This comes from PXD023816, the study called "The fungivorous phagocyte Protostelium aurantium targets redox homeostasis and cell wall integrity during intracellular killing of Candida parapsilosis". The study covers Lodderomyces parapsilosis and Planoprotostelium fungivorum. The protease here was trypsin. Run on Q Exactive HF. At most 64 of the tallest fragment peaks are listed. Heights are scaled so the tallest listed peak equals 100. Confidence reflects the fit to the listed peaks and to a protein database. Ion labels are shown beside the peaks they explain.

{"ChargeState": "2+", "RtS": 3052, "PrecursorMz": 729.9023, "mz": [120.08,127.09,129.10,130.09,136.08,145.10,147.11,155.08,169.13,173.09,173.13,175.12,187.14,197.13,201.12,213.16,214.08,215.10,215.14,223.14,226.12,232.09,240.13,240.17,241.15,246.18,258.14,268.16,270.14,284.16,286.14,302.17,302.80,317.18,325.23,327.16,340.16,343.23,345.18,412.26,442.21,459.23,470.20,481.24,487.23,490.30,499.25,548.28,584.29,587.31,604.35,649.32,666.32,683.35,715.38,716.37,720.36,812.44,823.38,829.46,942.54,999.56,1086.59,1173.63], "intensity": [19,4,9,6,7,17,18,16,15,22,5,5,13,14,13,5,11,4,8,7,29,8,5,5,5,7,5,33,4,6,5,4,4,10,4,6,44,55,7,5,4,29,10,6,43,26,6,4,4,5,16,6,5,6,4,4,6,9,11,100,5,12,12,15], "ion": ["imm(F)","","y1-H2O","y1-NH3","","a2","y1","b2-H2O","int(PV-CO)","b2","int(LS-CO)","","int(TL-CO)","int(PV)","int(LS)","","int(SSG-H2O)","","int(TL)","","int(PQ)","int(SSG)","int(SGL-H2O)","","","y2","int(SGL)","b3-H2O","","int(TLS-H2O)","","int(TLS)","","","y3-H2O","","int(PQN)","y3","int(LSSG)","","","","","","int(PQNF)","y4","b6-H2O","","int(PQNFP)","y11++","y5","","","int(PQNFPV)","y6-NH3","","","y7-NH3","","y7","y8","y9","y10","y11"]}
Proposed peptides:
#1 ATLSSGLPQNFPVK - 99%
Modified residues: none
Elemental formula: C66H107N17O20
Calculated mass: 1457.7878 Da
Precursor mass error: +1.5 ppm
Explained intensity: 80%
Cleavages seen: 11 of 13
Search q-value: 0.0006
Protein match: Alpha-12C2-mannosidase (PROFUN_07708, A0A2P6MM77)
Position in protein: 93-106
Protein's organism: Planoprotostelium fungivorum
Observed mass: 1457.790 Da